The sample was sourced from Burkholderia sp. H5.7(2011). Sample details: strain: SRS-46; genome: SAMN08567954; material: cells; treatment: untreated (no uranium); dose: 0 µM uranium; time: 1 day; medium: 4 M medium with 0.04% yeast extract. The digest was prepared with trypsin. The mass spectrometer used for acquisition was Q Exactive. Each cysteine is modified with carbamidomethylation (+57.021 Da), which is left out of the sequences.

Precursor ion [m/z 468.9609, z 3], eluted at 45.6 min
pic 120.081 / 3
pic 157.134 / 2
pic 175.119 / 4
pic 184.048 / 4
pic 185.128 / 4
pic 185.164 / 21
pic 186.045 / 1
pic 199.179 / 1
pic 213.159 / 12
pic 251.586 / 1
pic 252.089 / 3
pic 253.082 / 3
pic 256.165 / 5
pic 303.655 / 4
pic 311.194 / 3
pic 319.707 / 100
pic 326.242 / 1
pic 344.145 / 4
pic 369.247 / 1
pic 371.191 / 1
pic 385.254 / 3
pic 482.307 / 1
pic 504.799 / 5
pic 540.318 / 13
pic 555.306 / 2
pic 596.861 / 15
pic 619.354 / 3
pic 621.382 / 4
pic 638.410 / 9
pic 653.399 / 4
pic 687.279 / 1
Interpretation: VLLAALADPRPLR - almost certain, 99%
Modifications: none
Elemental formula: C64H113N19O16
Calculated mass: 1403.8613 Da
Precursor mass error: -0.3 ppm
Explained intensity: 86%
Bond coverage: 7 of 12
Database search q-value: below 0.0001
Measured neutral mass: 1403.861 Da
Peak labels:
mz,ion
175.119,y1
385.254,y3
638.410,y5
319.707,y5²⁺
504.799,y9²⁺
540.318,y10²⁺
596.861,y11²⁺
653.399,y12²⁺
213.159,b2
326.242,b3
621.382,y5-NH3
311.194,y5-NH3²⁺
185.164,a2
157.134,LA-CO internal
185.128,LA internal
256.165,LAA internal
369.247,LLAA internal
371.191,ALAD internal